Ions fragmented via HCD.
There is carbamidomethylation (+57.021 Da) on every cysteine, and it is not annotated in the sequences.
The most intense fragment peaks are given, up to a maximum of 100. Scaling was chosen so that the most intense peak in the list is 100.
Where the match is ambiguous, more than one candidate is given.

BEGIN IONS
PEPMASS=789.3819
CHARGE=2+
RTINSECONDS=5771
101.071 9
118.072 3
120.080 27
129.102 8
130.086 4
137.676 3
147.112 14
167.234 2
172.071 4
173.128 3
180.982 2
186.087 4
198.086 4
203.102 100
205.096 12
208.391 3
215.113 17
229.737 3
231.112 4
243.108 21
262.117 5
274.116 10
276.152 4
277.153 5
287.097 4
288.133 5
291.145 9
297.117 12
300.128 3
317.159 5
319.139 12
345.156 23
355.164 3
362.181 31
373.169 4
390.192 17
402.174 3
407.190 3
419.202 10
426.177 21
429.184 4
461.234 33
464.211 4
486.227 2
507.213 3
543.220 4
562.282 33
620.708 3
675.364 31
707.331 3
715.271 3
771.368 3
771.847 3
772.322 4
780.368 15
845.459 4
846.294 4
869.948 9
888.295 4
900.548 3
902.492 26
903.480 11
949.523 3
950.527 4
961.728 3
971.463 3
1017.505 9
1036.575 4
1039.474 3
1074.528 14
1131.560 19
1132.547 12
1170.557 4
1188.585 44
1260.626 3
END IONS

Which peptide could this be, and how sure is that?
1. FGGGAGGGDGGILTANEK	99%

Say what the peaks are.
120.080 = imm. F, 129.102 = y1-H2O, 130.086 = y1-NH3, 147.112 = y1, 172.071 = internal GGG, 186.087 = internal AN, 205.096 = b2, 243.108 = internal GGGA, 262.117 = b3, 276.152 = y2, 287.097 = internal GGGD, 291.145 = a4, 319.139 = b4, 373.169 = y3-NH3, 390.192 = y3, 429.184 = b6-H2O, 461.234 = y4, 543.220 = b8-H2O, 562.282 = y5, 675.364 = y6, 707.331 = y17-NH3++, 715.271 = b10-H2O, 780.368 = prec-H2O++, 845.459 = y8, 902.492 = y9, 1017.505 = y10, 1074.528 = y11, 1131.560 = y12, 1170.557 = b15-H2O

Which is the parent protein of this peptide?
Keratin, type I cytoskeletal 9 (KRT9, P35527), residues 137 to 154.

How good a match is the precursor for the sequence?
Since the calculated m/z is 789.3814, the error works out to +0.7 ppm.

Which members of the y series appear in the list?
y1, y2, y3, y4, y5, y6, y8, y9, y10, y11 and y12.

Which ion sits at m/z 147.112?
The ion y1 gives the peak at m/z 147.112; it corresponds to the last residue (K), charge 1+.